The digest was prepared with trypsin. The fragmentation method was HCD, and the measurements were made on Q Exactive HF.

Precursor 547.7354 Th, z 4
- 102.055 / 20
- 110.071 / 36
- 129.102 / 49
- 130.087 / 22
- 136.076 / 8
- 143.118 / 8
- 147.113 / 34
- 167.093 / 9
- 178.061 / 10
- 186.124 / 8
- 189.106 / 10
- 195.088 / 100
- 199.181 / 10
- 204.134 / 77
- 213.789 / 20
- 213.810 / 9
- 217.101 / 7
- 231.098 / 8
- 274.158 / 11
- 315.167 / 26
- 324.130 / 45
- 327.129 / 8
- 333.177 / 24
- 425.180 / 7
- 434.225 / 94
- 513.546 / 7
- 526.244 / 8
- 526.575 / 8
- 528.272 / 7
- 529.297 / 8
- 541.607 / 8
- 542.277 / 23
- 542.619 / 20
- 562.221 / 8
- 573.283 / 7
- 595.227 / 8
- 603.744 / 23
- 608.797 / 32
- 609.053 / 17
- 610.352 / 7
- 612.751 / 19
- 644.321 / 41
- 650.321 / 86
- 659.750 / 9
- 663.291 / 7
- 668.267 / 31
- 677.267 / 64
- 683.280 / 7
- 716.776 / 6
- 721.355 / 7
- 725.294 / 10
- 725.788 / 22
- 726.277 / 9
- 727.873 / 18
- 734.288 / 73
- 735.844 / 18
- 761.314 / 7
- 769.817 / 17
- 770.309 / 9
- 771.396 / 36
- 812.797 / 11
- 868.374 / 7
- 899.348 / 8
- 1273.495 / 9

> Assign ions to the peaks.
| m/z | ion |
|---|---|
| 102.055 | immonium E |
| 110.071 | immonium H |
| 129.102 | y1-H2O |
| 130.087 | y1-NH3 |
| 147.113 | y1 |
| 167.093 | y3^2+ |
| 186.124 | y2-H2O |
| 189.106 | internal CL-CO |
| 195.088 | b2 |
| 204.134 | y2 |
| 217.101 | internal CL |
| 231.098 | internal ET |
| 274.158 | y5^2+ |
| 315.167 | y3-H2O |
| 324.130 | b3 |
| 333.177 | y3 |
| 425.180 | b4 |
| 434.225 | y4 |
| 513.546 | b15^3+ |
| 529.297 | y5-H2O |
| 562.221 | b11^2+ |
| 603.744 | b12-H2O^2+ |
| 612.751 | b12^2+ |
| 650.321 | y6 |
| 668.267 | b13-H2O^2+ |
| 677.267 | b13^2+ |
| 683.280 | b7 |
| 721.355 | y7 |
| 725.294 | b14-H2O^2+ |
| 725.788 | b14-NH3^2+ |
| 734.288 | b14^2+ |
| 769.817 | b15^2+ |
| 812.797 | b16-NH3^2+ |
| 899.348 | b9 |

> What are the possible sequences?
GHETSGNTDHSTENACLTEGK
Match confidence: almost certain, 99%

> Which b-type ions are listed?
b2, b3, b4, b7, b9, b11, b12, b13, b14 and b15.